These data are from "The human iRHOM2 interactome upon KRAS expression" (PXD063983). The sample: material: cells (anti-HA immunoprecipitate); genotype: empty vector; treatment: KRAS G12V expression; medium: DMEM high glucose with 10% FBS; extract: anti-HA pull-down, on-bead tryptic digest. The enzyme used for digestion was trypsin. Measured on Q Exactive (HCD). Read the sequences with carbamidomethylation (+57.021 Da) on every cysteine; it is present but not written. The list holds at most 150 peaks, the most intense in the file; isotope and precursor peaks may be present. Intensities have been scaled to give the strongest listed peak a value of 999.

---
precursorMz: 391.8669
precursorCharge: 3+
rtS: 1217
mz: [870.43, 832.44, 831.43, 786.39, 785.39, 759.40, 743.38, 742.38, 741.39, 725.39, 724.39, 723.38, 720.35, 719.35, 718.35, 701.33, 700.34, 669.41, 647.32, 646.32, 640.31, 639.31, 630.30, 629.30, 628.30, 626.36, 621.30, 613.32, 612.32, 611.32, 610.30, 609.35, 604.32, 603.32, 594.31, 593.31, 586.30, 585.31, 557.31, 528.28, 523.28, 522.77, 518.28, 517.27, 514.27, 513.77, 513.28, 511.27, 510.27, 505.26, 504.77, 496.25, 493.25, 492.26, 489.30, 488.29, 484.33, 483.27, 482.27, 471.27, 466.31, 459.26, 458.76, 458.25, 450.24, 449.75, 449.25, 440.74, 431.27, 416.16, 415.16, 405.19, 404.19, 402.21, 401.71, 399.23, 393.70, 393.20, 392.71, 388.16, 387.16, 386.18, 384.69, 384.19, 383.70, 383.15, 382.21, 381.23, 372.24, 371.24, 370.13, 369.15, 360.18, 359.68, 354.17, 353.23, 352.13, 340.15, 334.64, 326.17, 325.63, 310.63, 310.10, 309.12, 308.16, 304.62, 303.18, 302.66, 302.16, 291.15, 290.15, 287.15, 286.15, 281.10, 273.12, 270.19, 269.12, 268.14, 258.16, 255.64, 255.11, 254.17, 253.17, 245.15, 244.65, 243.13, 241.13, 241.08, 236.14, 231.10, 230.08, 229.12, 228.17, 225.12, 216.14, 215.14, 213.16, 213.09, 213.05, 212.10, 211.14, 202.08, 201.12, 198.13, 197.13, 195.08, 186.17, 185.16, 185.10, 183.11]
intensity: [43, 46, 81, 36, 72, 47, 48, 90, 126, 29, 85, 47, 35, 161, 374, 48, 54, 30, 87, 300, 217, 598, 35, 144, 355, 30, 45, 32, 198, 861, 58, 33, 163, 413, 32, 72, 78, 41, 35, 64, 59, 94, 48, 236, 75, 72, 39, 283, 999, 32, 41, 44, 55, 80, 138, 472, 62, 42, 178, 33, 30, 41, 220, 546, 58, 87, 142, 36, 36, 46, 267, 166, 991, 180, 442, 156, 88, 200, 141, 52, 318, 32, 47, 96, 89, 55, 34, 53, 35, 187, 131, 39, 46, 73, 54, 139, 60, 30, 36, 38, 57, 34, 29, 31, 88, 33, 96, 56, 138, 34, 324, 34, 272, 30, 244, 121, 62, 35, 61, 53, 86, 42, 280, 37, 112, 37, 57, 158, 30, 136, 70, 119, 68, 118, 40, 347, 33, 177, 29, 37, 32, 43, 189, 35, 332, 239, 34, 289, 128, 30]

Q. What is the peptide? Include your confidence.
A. EELRELNDR, probability 99%

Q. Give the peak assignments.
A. 202.08 internal ND-CO, 215.14 internal EL-CO, 216.14 internal EL-CO isotope, 225.12 internal EL-H2O, 230.08 internal ND, 231.10 a2+, 241.08 b2-H2O+, 243.13 internal EL, 255.64 b4-H2O++, 258.16 internal RE-CO, 268.14 y6+++, 270.19 internal LR, 273.12 y2-NH3+, 286.15 internal RE, 287.15 internal RE isotope, 290.15 y2+, 291.15 y2+ isotope, 354.17 b3-H2O+, 381.23 internal ELR-H2O, 386.18 y3-H2O+, 387.16 y3-NH3+, 388.16 y3-NH3+ isotope, 399.23 internal ELR, 401.71 y6++, 402.21 y6++ isotope, 404.19 y3+, 405.19 y3+ isotope, 449.25 y7-H2O++, 449.75 y7-H2O++ isotope, 458.25 y7++, 458.76 y7++ isotope, 459.26 y7++ 2nd isotope, 510.27 b4-H2O+, 511.27 b4-H2O+ isotope, 513.28 internal RELN, 513.77 y8-H2O++, 514.27 y8-H2O++ isotope, 517.27 y4+, 518.28 y4+ isotope, 522.77 y8++, 523.28 y8++ isotope, 528.28 b4+, 628.30 y5-H2O+, 629.30 y5-H2O+ isotope, 630.30 y5-H2O+ 2nd isotope, 639.31 b5-H2O+, 640.31 b5-H2O+ isotope, 646.32 y5+, 647.32 y5+ isotope, 785.39 y6-NH3+, 786.39 y6-NH3+ isotope